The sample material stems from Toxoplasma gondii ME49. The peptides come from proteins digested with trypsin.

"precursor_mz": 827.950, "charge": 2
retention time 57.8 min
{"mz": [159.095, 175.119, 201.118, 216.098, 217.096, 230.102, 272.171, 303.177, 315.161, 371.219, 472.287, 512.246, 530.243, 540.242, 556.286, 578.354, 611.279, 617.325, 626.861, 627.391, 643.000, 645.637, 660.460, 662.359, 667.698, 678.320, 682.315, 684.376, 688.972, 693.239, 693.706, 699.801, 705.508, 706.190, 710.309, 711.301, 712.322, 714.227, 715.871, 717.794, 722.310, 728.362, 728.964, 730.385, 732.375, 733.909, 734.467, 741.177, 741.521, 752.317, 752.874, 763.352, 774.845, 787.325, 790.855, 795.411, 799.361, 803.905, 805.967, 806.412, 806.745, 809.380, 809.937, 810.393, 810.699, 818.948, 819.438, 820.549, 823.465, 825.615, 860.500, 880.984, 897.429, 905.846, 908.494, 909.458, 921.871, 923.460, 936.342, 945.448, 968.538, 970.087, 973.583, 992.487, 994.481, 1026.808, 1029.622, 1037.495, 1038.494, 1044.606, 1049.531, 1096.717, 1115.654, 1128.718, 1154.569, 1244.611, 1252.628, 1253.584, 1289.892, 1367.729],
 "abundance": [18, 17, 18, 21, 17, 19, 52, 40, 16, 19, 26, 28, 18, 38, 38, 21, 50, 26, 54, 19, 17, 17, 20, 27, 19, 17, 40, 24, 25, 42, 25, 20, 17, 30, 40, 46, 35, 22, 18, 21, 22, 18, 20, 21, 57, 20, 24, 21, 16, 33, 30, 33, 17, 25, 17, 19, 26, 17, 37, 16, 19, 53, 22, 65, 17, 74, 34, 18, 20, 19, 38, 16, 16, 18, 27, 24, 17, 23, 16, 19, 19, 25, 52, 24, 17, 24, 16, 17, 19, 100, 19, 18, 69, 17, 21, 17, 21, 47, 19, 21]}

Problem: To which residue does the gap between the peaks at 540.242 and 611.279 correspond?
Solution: Between the peaks lies a gap of 71.037, matching alanine (A), for which the residue mass is 71.037.

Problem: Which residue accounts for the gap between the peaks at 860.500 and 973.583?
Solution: The gap equals 113.083 and corresponds to leucine or isoleucine (L/I), which has a residue mass of 113.084.

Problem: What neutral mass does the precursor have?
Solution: 1653.885 Da = 2 × (m/z − 1.00728).

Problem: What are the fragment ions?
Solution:
m/z 175.119: y1
m/z 272.171: y2
m/z 472.287: y4
m/z 860.500: y7
m/z 973.583: y8
m/z 1115.654: y10
m/z 626.861: y11++
m/z 1367.729: y12
m/z 684.376: y12++
m/z 733.909: y13++
m/z 540.242: b5
m/z 611.279: b6
m/z 682.315: b7
m/z 923.460: b9
m/z 732.375: b14-NH3++
m/z 512.246: a5
m/z 818.948: precursor-H2O++
m/z 819.438: precursor-NH3++

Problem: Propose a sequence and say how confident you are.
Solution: TSVDHAALQFLTVPR
Confidence: 99%

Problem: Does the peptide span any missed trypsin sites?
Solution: No missed sites.

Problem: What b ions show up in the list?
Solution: b5, b6, b7 and b9.

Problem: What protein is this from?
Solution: Uncharacterized protein (TGME49_245560, S8G005), residues 732 to 746.